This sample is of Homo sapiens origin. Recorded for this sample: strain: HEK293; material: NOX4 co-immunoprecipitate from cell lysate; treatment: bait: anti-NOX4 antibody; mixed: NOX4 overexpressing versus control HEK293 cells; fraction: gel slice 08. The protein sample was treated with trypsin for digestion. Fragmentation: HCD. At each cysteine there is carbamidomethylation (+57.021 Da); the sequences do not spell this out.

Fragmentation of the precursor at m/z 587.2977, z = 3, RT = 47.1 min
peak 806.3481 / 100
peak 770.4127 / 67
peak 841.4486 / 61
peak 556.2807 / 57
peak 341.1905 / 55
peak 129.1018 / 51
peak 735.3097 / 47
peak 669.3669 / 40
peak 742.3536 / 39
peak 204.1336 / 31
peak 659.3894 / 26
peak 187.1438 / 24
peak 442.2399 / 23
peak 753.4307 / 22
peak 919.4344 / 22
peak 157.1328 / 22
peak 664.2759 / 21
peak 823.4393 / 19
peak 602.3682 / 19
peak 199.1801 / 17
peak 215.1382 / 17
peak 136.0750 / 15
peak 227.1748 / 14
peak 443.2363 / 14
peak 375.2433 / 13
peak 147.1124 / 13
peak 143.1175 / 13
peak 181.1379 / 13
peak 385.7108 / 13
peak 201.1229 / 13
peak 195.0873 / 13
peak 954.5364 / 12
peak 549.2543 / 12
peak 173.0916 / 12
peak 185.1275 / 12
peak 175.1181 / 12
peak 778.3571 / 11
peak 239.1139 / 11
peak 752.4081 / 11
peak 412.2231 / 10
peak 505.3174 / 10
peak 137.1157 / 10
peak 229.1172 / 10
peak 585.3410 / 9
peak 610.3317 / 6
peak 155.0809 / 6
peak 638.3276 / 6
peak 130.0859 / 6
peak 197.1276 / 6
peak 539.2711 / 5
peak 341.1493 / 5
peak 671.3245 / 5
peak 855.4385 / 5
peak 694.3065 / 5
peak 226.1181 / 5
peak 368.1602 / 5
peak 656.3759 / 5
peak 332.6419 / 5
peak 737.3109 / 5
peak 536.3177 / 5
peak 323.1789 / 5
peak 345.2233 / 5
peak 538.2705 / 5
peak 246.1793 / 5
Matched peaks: 147.1124 y1, 204.1336 y2, 341.1905 y3, 442.2399 y4, 556.2807 y5, 669.3669 y6, 770.4127 y7, 385.7108 y7(2+), 841.4486 y8, 954.5364 y9, 549.2543 b4, 664.2759 b5, 332.6419 b5(2+), 735.3097 b6, 368.1602 b6(2+), 806.3481 b7, 919.4344 b8, 129.1018 y1-18, 130.0859 y1-17, 323.1789 y3-18, 538.2705 y5-18, 752.4081 y7-18, 823.4393 y8-18, 412.2231 y8-18(2+), 742.3536 b7-64, 855.4385 b8-64, 778.3571 a7, 155.0809 int AT-18, 157.1328 int AL-28, 173.0916 int AT, 185.1275 int AL, 187.1438 int TL-28, 195.0873 int HG, 197.1276 int TL-18, 201.1229 int LD-28, 215.1382 int TL, 229.1172 int LD, 239.1139 int TH
Candidate sequences:
#1 KCM(+15.99)LDAALATLNTHGK	99%
Elemental formula: C73H126N22O24S2
Calculated mass: 1758.8757 Da
Matched intensity: 77%
Backbone bonds with an ion: 12 of 15
Protein: Stalled ribosome sensor GCN1 (GCN1, Q92616)
Protein positions: 1274-1289
Protein's organism: Homo sapiens
Order taken from the database: K1-L4